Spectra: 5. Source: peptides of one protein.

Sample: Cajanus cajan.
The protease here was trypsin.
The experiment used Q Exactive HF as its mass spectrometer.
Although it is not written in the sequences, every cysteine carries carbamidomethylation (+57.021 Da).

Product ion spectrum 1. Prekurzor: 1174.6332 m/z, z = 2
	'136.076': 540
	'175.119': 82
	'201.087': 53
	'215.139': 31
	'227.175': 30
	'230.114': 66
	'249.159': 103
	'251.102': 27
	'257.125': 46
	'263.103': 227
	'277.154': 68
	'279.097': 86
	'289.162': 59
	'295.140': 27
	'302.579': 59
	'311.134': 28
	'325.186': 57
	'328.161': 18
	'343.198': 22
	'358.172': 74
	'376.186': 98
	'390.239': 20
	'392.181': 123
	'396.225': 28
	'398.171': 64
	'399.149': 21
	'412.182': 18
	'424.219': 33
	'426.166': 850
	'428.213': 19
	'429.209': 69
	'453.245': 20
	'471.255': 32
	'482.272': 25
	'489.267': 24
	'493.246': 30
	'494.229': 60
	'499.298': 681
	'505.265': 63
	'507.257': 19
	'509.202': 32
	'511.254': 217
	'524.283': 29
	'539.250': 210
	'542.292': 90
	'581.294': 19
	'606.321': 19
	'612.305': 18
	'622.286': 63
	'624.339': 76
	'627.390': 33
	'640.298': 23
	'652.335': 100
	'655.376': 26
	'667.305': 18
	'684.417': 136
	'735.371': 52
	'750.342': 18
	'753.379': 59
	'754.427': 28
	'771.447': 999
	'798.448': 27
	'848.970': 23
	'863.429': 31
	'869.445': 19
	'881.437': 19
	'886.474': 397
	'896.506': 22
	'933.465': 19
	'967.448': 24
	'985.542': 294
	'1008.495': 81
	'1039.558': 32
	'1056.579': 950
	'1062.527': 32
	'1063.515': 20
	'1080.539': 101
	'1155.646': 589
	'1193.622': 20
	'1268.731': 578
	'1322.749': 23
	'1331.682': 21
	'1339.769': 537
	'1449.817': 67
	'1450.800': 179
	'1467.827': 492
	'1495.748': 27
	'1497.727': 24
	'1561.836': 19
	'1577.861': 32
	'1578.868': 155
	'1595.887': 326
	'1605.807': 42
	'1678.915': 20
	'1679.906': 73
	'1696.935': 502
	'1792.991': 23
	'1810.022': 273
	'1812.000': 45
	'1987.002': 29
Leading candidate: FDYILTQQALVAVDSGKPINR - 99%
Matched peaks: 136.076 -> immonium Y, 175.119 -> y1, 215.139 -> int. LT, 227.175 -> int. IL, 230.114 -> int. TQ, 249.159 -> int. YI-CO, 251.102 -> int. DY-CO, 257.125 -> int. QQ, 263.103 -> b2, 277.154 -> int. YI, 279.097 -> int. DY, 289.162 -> y2, 325.186 -> int. PIN, 328.161 -> int. QQA, 343.198 -> int. LTQ, 358.172 -> int. TQQ, 390.239 -> int. YIL, 392.181 -> int. DYI, 398.171 -> a3, 426.166 -> b3, 429.209 -> int. TQQA, 471.255 -> int. LTQQ, 482.272 -> y4-NH3, 499.298 -> y4, 505.265 -> int. DYIL, 511.254 -> a4, 539.250 -> b4, 624.339 -> a5, 627.390 -> y5, 652.335 -> b5, 684.417 -> y6, 735.371 -> b6-H2O, 753.379 -> b6, 754.427 -> y7-NH3, 771.447 -> y7, 798.448 -> y15++, 848.970 -> y16++, 863.429 -> b7-H2O, 869.445 -> y8-NH3, 881.437 -> b7, 886.474 -> y8, 896.506 -> y17-H2O++, 985.542 -> y9, 1039.558 -> y10-NH3, 1056.579 -> y10, 1062.527 -> b9-H2O, 1063.515 -> b9-NH3, 1080.539 -> b9, 1155.646 -> y11, 1193.622 -> b10, 1268.731 -> y12, 1322.749 -> y13-NH3, 1339.769 -> y13, 1449.817 -> y14-H2O, 1450.800 -> y14-NH3, 1467.827 -> y14, 1578.868 -> y15-NH3, 1595.887 -> y15, 1678.915 -> y16-H2O, 1679.906 -> y16-NH3, 1696.935 -> y16, 1792.991 -> y17-NH3, 1810.022 -> y17

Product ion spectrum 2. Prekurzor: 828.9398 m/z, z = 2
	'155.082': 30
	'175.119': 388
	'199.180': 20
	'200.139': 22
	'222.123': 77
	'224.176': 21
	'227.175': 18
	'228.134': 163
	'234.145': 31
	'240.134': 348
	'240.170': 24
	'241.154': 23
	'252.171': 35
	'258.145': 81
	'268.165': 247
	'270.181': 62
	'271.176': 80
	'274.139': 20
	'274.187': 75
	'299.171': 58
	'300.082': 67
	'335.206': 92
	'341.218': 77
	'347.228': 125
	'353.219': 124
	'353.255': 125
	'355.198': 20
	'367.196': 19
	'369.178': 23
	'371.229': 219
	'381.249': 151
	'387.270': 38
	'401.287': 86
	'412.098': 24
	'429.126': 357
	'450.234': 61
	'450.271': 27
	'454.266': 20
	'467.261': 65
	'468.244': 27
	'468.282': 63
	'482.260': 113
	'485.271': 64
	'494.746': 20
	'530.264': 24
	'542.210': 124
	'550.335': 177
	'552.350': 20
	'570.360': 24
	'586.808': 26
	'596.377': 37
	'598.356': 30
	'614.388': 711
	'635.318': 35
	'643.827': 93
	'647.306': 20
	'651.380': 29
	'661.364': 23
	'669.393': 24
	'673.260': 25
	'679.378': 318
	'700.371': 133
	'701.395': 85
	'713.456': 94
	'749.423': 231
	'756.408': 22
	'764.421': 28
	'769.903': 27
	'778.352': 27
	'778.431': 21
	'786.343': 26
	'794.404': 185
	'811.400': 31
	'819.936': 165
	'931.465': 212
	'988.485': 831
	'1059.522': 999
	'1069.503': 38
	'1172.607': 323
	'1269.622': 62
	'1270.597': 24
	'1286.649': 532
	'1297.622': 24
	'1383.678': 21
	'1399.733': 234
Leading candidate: EKINLAGHDEYIVR - 99%
Matched peaks: 175.119 -> y1, 200.139 -> int. IN-CO, 228.134 -> int. IN, 240.134 -> b2-H2O, 258.145 -> b2, 274.187 -> y2, 299.171 -> int. NLA, 341.218 -> int. INL, 353.219 -> b3-H2O, 355.198 -> b7-NH3++, 371.229 -> b3, 387.270 -> y3, 467.261 -> b4-H2O, 468.244 -> b4-NH3, 485.271 -> b4, 494.746 -> y8++, 530.264 -> y9++, 550.335 -> y4, 570.360 -> a5, 586.808 -> y10++, 598.356 -> b5, 635.318 -> y11-NH3++, 643.827 -> y11++, 651.380 -> b6-H2O, 661.364 -> y5-H2O, 669.393 -> b6, 679.378 -> y5, 700.371 -> y12++, 764.421 -> y13++, 794.404 -> y6, 819.936 -> precursor-H2O++, 931.465 -> y7, 988.485 -> y8, 1059.522 -> y9, 1172.607 -> y10, 1269.622 -> y11-NH3, 1270.597 -> b11, 1286.649 -> y11, 1383.678 -> b12, 1399.733 -> y12

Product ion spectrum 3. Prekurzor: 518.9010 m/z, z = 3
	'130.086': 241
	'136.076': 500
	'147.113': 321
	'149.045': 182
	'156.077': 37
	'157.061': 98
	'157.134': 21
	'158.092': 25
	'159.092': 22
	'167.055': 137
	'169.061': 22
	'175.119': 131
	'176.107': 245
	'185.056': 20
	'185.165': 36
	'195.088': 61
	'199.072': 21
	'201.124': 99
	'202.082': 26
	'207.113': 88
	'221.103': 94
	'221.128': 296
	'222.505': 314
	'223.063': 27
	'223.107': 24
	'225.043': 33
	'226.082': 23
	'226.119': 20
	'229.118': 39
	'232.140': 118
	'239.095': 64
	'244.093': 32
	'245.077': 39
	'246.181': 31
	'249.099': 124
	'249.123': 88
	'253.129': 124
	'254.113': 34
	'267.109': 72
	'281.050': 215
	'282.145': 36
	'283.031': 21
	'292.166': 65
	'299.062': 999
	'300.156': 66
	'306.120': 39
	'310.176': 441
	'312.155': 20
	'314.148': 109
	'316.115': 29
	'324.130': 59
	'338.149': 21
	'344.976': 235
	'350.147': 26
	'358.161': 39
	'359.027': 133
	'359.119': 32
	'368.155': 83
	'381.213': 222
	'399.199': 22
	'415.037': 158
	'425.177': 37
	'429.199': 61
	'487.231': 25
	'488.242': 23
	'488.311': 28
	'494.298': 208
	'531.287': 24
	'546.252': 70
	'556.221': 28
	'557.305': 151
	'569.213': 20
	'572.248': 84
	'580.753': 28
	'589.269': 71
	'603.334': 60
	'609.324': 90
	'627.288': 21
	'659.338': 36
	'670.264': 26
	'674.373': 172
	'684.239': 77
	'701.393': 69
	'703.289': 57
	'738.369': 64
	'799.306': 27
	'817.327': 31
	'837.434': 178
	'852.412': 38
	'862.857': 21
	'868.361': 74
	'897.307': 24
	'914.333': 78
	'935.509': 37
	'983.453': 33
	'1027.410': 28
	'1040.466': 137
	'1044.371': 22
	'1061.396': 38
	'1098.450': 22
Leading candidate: FTEHGMNEDLAYK - 99%
Matched peaks: 130.086 -> y1-NH3, 136.076 -> immonium Y, 147.113 -> y1, 221.128 -> a2, 249.123 -> b2, 292.166 -> y2-H2O, 300.156 -> int. DLA, 306.120 -> int. EHG-H2O, 310.176 -> y2, 324.130 -> int. EHG, 350.147 -> int. TEH-H2O, 358.161 -> int. EDL, 359.119 -> int. NED, 368.155 -> int. TEH, 381.213 -> y3, 425.177 -> int. TEHG, 429.199 -> int. EDLA, 494.298 -> y4, 572.248 -> b5, 580.753 -> y10-NH3++, 589.269 -> y10++, 609.324 -> y5, 703.289 -> b6, 738.369 -> y6, 817.327 -> b7, 852.412 -> y7, 983.453 -> y8, 1040.466 -> y9, 1044.371 -> b9-NH3, 1061.396 -> b9

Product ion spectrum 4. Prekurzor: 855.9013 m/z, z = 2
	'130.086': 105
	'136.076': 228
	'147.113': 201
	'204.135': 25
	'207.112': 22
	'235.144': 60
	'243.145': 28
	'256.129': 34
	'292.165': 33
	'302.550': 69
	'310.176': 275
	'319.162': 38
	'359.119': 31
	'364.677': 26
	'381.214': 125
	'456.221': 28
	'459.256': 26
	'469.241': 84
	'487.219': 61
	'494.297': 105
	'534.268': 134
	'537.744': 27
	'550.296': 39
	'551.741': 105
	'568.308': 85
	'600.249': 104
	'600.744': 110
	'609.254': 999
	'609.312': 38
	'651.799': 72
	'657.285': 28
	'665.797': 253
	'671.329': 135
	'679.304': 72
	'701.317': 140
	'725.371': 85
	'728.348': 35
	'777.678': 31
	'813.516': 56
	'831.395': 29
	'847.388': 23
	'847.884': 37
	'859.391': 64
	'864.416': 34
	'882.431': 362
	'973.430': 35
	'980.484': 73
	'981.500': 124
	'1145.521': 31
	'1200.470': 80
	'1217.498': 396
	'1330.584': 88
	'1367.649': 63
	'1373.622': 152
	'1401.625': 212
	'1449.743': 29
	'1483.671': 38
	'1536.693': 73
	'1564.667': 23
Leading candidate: RFTEHGMNEDLAYK - 99%
Matched peaks: 130.086 -> y1-NH3, 136.076 -> immonium Y, 147.113 -> y1, 292.165 -> y2-H2O, 310.176 -> y2, 359.119 -> int. NED, 381.214 -> y3, 487.219 -> b8++, 494.297 -> y4, 534.268 -> b4, 551.741 -> b9++, 600.249 -> b10-H2O++, 600.744 -> b10-NH3++, 609.254 -> b10++, 657.285 -> b11-NH3++, 665.797 -> b11++, 671.329 -> b5, 701.317 -> b12++, 728.348 -> b6, 831.395 -> a7, 847.388 -> precursor-NH3++, 847.884 -> precursor-NH3++ isotope, 859.391 -> b7, 973.430 -> b8, 1200.470 -> b10-NH3, 1217.498 -> b10, 1330.584 -> b11, 1373.622 -> a12, 1401.625 -> b12, 1536.693 -> y13-H2O

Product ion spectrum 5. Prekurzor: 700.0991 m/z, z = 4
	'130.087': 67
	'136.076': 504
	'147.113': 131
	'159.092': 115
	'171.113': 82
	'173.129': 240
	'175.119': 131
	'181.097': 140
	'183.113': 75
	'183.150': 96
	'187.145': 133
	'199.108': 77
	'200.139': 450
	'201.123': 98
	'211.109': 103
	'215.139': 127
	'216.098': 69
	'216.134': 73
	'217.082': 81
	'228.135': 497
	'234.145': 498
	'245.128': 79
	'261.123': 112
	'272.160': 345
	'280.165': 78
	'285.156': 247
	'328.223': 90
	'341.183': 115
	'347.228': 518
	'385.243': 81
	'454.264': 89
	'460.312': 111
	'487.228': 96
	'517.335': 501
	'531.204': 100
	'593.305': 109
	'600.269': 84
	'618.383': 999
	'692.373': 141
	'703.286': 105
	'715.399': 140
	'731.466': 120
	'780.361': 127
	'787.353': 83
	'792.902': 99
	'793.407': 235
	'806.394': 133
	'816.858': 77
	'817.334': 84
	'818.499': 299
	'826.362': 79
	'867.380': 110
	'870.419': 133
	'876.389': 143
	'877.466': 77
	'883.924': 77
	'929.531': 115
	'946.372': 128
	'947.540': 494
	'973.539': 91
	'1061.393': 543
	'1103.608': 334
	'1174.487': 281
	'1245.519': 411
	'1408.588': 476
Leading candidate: FTEHGMNEDLAYKNTVESITGIISK - 99%
Matched peaks: 130.087 -> y1-NH3, 136.076 -> immonium Y, 147.113 -> y1, 171.113 -> int. GI, 173.129 -> int. TV-CO, 183.113 -> int. TV-H2O, 187.145 -> int. IT-CO, 201.123 -> int. TV, 215.139 -> int. IT, 216.098 -> int. NT, 216.134 -> y2-H2O, 217.082 -> int. ES, 234.145 -> y2, 272.160 -> int. ITG, 347.228 -> y3, 385.243 -> int. ITGI, 460.312 -> y4, 517.335 -> y5, 531.204 -> b9++, 618.383 -> y6, 703.286 -> b6, 731.466 -> y7, 816.858 -> b14-H2O++, 817.334 -> b7, 818.499 -> y8, 867.380 -> b15-H2O++, 876.389 -> b15++, 929.531 -> y9-H2O, 946.372 -> b8, 947.540 -> y9, 1061.393 -> b9, 1174.487 -> b10, 1245.519 -> b11, 1408.588 -> b12

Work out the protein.
Ketol-acid reductoisomerase (KK1_024673, A0A151SEY7).

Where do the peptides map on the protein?
EKINLAGHDEYIVR (80-93), RFTEHGMNEDLAYK (321-334), FTEHGMNEDLAYK (322-334), FTEHGMNEDLAYKNTVESITGIISK (322-346), FDYILTQQALVAVDSGKPINR (516-536).

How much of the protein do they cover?
The protein has 581 residues and they cover 61 of them (10%).